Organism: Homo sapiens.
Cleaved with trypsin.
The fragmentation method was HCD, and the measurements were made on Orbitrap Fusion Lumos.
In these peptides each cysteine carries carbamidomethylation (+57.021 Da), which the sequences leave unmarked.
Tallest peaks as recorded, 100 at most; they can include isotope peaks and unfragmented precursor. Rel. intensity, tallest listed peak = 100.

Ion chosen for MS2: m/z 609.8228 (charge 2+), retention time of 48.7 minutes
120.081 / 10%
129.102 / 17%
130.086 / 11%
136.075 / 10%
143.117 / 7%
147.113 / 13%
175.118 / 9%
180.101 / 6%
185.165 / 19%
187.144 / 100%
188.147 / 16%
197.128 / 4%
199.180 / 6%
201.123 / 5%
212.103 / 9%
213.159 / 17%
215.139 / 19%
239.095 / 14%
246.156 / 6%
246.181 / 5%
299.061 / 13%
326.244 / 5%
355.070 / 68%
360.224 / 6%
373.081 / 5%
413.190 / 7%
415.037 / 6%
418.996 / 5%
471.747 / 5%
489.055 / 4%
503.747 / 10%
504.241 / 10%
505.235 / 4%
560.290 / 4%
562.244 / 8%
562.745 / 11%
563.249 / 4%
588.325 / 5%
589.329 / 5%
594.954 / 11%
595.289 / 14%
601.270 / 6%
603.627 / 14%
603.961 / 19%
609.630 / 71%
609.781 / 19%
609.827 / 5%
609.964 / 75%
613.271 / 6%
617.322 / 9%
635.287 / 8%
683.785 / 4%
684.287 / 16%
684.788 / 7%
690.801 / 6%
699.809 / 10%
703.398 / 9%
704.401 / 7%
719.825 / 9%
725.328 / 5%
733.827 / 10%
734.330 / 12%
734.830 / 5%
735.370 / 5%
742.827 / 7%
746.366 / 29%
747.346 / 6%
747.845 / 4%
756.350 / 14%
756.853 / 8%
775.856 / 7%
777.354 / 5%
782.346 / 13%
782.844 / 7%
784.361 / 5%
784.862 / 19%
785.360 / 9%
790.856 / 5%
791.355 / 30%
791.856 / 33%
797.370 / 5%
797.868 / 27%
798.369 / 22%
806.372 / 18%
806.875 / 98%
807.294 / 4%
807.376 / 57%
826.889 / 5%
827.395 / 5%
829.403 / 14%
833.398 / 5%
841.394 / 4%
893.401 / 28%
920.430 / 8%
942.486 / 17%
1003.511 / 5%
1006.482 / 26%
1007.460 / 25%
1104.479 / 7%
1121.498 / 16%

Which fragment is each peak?
175.118 y1; 185.165 a2; 213.159 b2; 246.156 y2; 326.244 b3; 471.747 y8-64^2+; 503.747 y8^2+; 504.241 y4; 560.290 y9^2+; 609.827 precursor^2+; 617.322 y5; 746.366 y6; 829.403 y7-64; 893.401 y7; 942.486 y8-64; 1006.482 y8

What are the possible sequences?
VLLM(+15.99)ELEEAR, probability 99%

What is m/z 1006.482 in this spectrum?
The peak at m/z 1006.482 is y8: the last 8 residues (LMELEEAR), charge 1+.

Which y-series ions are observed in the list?
y1, y2, y4, y5, y6, y7, y8 and y9.

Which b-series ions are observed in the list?
b2 and b3.